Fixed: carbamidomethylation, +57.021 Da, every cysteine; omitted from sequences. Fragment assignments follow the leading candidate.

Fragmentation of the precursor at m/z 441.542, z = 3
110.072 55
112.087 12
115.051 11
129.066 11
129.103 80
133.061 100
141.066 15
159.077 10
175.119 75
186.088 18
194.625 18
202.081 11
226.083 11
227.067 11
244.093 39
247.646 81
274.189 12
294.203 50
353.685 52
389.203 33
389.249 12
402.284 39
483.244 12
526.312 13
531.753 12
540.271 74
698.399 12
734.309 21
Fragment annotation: 175.119 y1+ +R | 247.646 y3++ +YR | 353.685 y5++ +PD | 389.203 y6++ +A | 483.244 y8++ +ST | 540.271 y9++ +N | 244.093 b2+ +DQ | 531.753 y9-NH3++ | 226.083 b2-H2O+ | 227.067 b2-NH3+ | 202.081 int NS | 112.087 imm R-NH3
Matches:
- DQNSTAPDYRR: high, 99%
Mods: none
Formula: C53H83N19O21
Calculated mass: 1321.6011 Da
Bonds covered: 6 of 10
Source protein: TonB-dependent receptor (Pden_1368, A1B1S5)

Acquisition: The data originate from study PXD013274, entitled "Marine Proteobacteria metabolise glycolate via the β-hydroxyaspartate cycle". The biological material was derived from Paracoccus denitrificans PD1222. Sample details: strain: PD1222; material: cells; time: mid-exponential phase; extract: SDS lysate, tryptic peptides (SP3). Protease: trypsin. Instrument: Q Exactive.